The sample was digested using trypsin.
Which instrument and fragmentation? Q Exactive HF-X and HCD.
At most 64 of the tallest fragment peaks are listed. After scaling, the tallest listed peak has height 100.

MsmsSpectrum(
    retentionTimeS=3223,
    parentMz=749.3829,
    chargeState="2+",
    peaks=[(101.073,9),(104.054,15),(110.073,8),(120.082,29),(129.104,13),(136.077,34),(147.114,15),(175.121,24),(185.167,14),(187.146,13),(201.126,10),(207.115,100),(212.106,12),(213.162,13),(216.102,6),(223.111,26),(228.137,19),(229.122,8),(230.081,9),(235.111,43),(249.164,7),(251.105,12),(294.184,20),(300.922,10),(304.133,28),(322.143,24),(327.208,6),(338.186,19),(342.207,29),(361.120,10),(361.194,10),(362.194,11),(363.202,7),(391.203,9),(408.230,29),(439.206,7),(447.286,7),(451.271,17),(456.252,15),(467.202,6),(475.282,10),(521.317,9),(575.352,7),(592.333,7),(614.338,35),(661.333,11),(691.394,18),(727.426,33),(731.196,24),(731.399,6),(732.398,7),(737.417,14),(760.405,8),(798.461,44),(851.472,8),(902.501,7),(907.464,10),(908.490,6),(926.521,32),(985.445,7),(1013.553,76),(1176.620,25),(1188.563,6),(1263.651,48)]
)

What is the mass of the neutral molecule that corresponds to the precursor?
The neutral mass is 1496.751 Da, from (m/z − 1.00728) × 2.

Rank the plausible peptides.
SFSYSQALYLYR (99%)

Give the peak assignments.
101.073 immonium Q | 120.082 immonium F | 136.077 immonium Y | 175.121 y1 | 207.115 a2 | 216.102 internal SQ | 223.111 internal SY-CO | 235.111 b2 | 251.105 internal SY | 304.133 b3-H2O | 322.143 b3 | 338.186 y2 | 451.271 y3 | 467.202 b4-H2O | 614.338 y4 | 727.426 y5 | 798.461 y6 | 926.521 y7 | 1013.553 y8 | 1176.620 y9 | 1263.651 y10